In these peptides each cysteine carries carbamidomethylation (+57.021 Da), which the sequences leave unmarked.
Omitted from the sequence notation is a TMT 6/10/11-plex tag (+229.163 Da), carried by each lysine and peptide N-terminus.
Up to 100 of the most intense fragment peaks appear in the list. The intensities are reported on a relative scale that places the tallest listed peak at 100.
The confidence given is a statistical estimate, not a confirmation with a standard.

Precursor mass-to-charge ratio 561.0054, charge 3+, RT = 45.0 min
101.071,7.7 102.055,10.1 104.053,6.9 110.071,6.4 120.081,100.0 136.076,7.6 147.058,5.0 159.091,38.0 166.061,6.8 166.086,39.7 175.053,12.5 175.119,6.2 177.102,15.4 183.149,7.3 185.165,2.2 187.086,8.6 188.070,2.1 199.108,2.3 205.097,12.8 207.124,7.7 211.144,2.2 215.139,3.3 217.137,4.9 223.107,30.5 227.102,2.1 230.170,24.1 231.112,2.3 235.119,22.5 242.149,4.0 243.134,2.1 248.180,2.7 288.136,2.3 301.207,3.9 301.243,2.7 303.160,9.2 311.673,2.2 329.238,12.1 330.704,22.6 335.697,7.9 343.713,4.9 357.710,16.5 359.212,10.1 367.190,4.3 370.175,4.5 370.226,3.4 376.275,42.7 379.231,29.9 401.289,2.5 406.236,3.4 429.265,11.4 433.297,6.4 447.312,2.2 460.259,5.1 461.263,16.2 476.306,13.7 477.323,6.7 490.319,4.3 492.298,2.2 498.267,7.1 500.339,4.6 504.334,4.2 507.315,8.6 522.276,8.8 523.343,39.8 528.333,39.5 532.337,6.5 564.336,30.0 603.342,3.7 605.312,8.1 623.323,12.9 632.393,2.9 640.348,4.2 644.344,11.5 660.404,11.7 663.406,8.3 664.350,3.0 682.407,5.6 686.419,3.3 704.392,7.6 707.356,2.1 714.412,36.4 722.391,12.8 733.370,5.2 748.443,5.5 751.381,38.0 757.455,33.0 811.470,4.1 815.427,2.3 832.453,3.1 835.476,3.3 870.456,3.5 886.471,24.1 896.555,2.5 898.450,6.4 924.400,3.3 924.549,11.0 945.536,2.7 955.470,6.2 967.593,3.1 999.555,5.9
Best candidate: AQVWPLPHFK - very strong
PTMs: only the fixed ones | Mass error: +1.6 ppm | Order taken from the database: none
Peak assignments: 120.081 [imm(F)], 376.275 [y1], 523.343 [y2], 528.333 [b3], 159.091 [imm(W)], 714.412 [b4], 757.455 [y4], 379.231 [y4²⁺], 230.170 [cleaved tag], 330.704 [y3²⁺], 660.404 [y3], 429.265 [b2], 924.549 [b6], 101.071 [imm(Q)], 110.071 [imm(H)], 500.339 [a3], 811.470 [b5], 301.207 [b1], 686.419 [a4], 967.593 [y6], 896.555 [a6]
Apparently also in the isolation window: EYTQFGF, charge 2, m/z 560.78; its peaks: 166.086 [y1], 223.107 [y2], 370.175 [y3], 522.276 [b2], 623.323 [b3], 751.381 [b4], 898.450 [b5], 955.470 [b6]

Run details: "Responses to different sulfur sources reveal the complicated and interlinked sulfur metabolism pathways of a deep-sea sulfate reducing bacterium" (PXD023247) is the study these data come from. The sample was sourced from Oceanidesulfovibrio marinus. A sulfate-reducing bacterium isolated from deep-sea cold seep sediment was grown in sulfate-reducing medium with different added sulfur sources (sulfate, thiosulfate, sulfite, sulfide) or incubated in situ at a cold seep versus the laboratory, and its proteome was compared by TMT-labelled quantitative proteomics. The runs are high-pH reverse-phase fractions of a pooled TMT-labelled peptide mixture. Recorded for this sample: run type: fraction series; strain: CS1; material: cells. Proteolysis was carried out with trypsin. Fragment spectra were generated by HCD and measured on Q Exactive Plus.